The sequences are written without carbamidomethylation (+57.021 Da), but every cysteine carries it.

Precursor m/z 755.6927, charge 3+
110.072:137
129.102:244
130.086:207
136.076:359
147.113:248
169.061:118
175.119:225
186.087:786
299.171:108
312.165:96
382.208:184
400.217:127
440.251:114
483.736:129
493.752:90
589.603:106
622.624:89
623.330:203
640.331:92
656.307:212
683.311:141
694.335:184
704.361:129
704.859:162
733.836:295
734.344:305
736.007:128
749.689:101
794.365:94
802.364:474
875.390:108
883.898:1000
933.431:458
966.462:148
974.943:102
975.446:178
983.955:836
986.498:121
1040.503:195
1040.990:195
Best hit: ANITVYHTFHDEVDEYRR
Match probability: 99%
Molecular formula: C100H145N29O32 | Theoretical neutral mass: 2264.0610 Da | Intensity explained: 76% | Bonds covered: 10 of 17 | Protein: DNA-dependent metalloprotease SPRTN (SPRTN, Q9H040) | Position in protein: 147-164 | Taxon: Homo sapiens | Observed mass: 2264.056 Da | Residues whose order the peaks leave open: A1-N2, F9-D11, E12-D14, E15-R17
Matched peaks: 175.119 (y1) | 623.330 (y4) | 312.165 (y4(2+)) | 966.462 (y7) | 483.736 (y7(2+)) | 683.311 (y10(2+)) | 733.836 (y11(2+)) | 802.364 (y12(2+)) | 883.898 (y13(2+)) | 933.431 (y14(2+)) | 983.955 (y15(2+)) | 656.307 (y15(3+)) | 1040.503 (y16(2+)) | 186.087 (b2) | 299.171 (b3) | 400.217 (b4) | 875.390 (y13-NH3(2+)) | 974.943 (y15-H2O(2+)) | 975.446 (y15-NH3(2+)) | 169.061 (b2-NH3) | 382.208 (b4-H2O) | 749.689 (precursor-H2O(3+)) | 110.072 (immonium H) | 136.076 (immonium Y) | 734.344 (y11(2+) M+1)

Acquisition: The sample was prepared from Homo sapiens. Acquired with HCD fragmentation.